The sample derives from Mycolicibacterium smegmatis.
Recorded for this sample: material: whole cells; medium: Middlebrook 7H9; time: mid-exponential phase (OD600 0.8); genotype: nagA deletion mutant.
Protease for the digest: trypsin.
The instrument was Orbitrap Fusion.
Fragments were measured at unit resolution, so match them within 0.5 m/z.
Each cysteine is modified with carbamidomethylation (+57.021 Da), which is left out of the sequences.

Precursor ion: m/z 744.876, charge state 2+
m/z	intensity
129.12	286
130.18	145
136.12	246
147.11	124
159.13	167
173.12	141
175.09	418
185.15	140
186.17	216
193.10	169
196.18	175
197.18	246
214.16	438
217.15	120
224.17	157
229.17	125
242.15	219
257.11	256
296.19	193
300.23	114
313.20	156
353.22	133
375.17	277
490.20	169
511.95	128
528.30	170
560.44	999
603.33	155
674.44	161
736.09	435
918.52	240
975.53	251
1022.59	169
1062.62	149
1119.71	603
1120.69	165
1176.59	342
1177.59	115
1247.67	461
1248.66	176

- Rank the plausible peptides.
  1. QLAGGSGPFAIDAER (99%)

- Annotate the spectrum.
  y1+ at 175.09, a2+ at 214.16, b2-H2O+ at 224.17, b2+ at 242.15, b3-NH3+ at 296.19, b3+ at 313.20, b4-NH3+ at 353.22, y3+ at 375.17, y4+ at 490.20, y11++ at 560.44, y5+ at 603.33, y6+ at 674.44, p-H2O++ at 736.09, y8+ at 918.52, y9+ at 975.53, y10+ at 1062.62, y11+ at 1119.71, y11+ iso1 at 1120.69, y12+ at 1176.59, y12+ iso1 at 1177.59, y13+ at 1247.67, y13+ iso1 at 1248.66

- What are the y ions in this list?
  y1, y3, y4, y5, y6, y8, y9, y10, y11, y12 and y13.